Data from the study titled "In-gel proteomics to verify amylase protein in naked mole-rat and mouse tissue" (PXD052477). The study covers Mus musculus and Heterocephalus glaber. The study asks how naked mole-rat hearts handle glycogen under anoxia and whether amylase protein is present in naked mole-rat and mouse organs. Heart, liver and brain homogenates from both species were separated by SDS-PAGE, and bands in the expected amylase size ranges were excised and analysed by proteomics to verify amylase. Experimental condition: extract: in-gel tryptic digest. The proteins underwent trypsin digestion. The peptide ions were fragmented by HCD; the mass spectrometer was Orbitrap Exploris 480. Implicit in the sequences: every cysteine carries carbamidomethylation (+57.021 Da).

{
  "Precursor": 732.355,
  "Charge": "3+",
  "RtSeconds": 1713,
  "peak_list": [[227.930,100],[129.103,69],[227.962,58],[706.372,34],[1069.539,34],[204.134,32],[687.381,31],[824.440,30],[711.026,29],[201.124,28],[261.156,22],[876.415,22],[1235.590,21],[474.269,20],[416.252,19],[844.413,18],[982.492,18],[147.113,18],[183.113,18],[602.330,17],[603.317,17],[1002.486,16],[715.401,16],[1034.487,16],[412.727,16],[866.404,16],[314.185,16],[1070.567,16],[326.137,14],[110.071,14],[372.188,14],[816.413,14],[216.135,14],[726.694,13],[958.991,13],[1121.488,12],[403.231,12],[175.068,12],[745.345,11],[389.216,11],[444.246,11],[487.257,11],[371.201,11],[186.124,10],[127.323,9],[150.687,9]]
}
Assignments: 129.10: y1-H2O | 706.37: b6 | 1069.54: y11 | 204.13: y2 | 687.38: y7 | 824.44: y8 | 711.03: precursor-CH4SO^3+ | 876.42: y16^2+ | 474.27: y5 | 416.25: a4 | 844.41: y16-CH4SO^2+ | 147.11: y1 | 412.73: y8^2+ | 866.40: b7 | 314.19: y3-H2O | 110.07: H immonium | 216.14: b2 | 403.23: y4 | 745.35: y14^2+ | 444.25: b4 | 186.12: y2-H2O
First choice: KSDIYVCM[+15.9949]ISSAHNVAAQGK, probability 90%
Share of listed intensity explained: 48%
Cleavages seen: 11 of 19